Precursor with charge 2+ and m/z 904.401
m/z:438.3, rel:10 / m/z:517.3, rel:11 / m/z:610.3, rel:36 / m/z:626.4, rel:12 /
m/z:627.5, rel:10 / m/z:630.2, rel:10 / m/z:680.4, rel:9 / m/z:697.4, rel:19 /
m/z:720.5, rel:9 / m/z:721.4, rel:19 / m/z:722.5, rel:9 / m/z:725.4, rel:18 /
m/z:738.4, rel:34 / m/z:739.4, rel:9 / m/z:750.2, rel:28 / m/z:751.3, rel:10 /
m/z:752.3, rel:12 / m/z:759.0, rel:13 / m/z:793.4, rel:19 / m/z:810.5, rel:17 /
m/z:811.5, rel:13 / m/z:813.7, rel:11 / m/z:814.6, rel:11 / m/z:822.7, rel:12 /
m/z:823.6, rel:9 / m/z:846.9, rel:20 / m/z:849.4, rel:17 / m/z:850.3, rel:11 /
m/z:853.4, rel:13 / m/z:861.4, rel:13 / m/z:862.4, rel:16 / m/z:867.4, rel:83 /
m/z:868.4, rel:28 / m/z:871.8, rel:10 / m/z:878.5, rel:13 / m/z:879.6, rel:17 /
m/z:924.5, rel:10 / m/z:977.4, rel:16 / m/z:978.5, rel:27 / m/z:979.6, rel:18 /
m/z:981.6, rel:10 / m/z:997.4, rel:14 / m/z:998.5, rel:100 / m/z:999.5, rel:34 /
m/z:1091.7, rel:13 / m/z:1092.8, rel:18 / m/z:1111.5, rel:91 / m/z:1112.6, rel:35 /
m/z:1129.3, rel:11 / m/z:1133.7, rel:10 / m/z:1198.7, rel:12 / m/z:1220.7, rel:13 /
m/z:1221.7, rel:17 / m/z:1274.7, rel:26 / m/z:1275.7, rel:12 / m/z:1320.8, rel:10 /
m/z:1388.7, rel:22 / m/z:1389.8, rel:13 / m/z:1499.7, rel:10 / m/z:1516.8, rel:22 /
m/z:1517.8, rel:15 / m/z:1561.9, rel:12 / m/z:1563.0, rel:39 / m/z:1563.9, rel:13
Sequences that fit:
1) YQQNYLMEQGDYQK | near certain, 99%
Formula: C79H114N20O27S
Explained intensity: 57%
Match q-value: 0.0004
From protein: ATP-dependent serine proteinase, heat shock protein (clpB, Q601C4)
Peaks accounted for:
* 438.3 = y3
* 517.3 = b4-NH3
* 610.3 = y5
* 680.4 = b5-NH3
* 697.4 = b5
* 738.4 = y6
* 739.4 = y6 13C
* 759.0 = y12^2
* 793.4 = b6-NH3
* 810.5 = b6
* 849.4 = y7-H2O
* 850.3 = y7-H2O 13C
* 867.4 = y7
* 868.4 = y7 13C
* 924.5 = b7-NH3
* 998.5 = y8
* 999.5 = y8 13C
* 1111.5 = y9
* 1112.6 = y9 13C
* 1198.7 = b9
* 1274.7 = y10
* 1275.7 = y10 13C
* 1388.7 = y11
* 1389.8 = y11 13C
* 1499.7 = y12-NH3
* 1516.8 = y12
* 1517.8 = y12 13C

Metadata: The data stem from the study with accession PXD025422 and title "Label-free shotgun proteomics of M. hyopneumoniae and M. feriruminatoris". Species listed for the study: Mesomycoplasma hyopneumoniae 232 and Mycoplasma feriruminatoris. Conditions of this sample: strain: 232; material: cells; medium: Hayflick medium without glucose with 0.5% sodium pyruvate; time: 48 h growth. The sample was digested using trypsin. Instrument = LTQ Orbitrap Velos; fragmentation = CID. Fragment m/z values are accurate only to about 0.5.